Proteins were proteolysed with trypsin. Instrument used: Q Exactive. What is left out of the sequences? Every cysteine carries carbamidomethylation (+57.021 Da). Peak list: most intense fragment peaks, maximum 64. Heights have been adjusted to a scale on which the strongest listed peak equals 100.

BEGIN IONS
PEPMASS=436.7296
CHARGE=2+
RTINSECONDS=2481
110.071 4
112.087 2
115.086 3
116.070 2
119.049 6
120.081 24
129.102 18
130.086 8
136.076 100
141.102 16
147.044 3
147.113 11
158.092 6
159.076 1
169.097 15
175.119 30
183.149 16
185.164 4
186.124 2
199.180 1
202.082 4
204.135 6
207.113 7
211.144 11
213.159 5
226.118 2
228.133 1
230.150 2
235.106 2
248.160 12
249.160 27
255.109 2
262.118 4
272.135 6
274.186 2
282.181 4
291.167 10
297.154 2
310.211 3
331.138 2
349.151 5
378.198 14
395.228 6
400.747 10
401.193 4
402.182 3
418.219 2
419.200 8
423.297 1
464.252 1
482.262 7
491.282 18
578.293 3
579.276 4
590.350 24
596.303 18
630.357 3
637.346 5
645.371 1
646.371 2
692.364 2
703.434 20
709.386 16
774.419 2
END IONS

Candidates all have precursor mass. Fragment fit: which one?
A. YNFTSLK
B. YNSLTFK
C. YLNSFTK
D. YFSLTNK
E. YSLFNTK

Answer: C
Matching b and y ions: 2 for A, 4 for B, 6 for C, 2 for D and 3 for E.

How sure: firm
Assignments:
imm F: 120.081
y1-H2O: 129.102
y1-NH3: 130.086
imm Y: 136.076
y1: 147.113
internal NS: 202.082
internal SF-CO: 207.113
internal LN: 228.133
y2-H2O: 230.150
internal SF: 235.106
y2: 248.160
a2: 249.160
internal NSF-H2O: 331.138
internal NSF: 349.151
y3-NH3: 378.198
y3: 395.228
y4-H2O: 464.252
y4: 482.262
y5-H2O: 578.293
y5-NH3: 579.276
y5: 596.303
y6-NH3: 692.364
y6: 709.386